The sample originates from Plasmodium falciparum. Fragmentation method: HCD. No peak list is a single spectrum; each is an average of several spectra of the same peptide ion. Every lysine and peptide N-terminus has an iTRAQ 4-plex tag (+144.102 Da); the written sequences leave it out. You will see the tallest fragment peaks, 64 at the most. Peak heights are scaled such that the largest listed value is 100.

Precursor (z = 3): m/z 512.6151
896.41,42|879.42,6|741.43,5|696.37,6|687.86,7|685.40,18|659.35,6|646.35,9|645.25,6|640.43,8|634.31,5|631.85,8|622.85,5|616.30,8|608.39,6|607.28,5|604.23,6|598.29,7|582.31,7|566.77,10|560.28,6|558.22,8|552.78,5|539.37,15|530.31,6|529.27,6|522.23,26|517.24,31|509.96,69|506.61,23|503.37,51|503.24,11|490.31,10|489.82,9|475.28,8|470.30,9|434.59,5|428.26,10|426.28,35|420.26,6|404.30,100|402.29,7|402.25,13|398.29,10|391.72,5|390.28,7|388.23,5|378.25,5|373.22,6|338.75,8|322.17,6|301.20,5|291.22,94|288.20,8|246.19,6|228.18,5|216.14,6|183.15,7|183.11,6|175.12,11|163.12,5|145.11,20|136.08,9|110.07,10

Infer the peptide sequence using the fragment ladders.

Precursor m/z 512.6151 at 3+ works out to 1534.823 Da neutral mass.

y ladder from the C-terminus, baseline water + proton = 19.018:
y1 291.22: +272.20 = K(+144.10)
y2 404.30: +113.08 = L/I
y3 503.37: +99.07 = V
y4 640.43: +137.06 = H
Delta mass, final y ion to intact peptide (MH+): 895.40 = a gap, left open

The b ions, taken from the N-terminus, build up from a proton (1.007):
b2 373.22: +372.21 = a mass that would fit D + L/I, or E + V, or M + P, after taking off the terminal +144.10
b? 634.31: +261.09 = a mass that would fit M(+15.99) + N
b? 896.41: +262.10 = a mass that would fit D + F, or M + M

These steps get as far as [372.21 Da][261.09 Da][262.10 Da]HVLK, leaving the gaps open. Any L could be I.

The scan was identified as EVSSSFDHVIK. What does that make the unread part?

The gap of 372.21 is [+144.1021]-EV, calculated 372.213.
The gap of 261.09 is SSS, calculated 261.096.
The gap of 262.10 is FD, calculated 262.095.
Calculated mass 1534.823 Da; observed 1534.823 Da.

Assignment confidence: 99%
Peak identities:
| m/z | ion |
|---|---|
| 404.30 | y2 |
| 291.22 | y1 |
| 503.37 | y3 |
| 896.41 | b7 |
| 517.24 | b8²⁺ |
| 506.61 | prec-H2O³⁺ |
| 145.11 | intact tag |
| 110.07 | immonium H |
| 566.77 | b9²⁺ |
| 640.43 | y4 |
| 616.30 | b5-H2O |
| 631.85 | y10²⁺ |
| 582.31 | y9²⁺ |
| 373.22 | b2 |
| 529.27 | b4-H2O |
| 634.31 | b5 |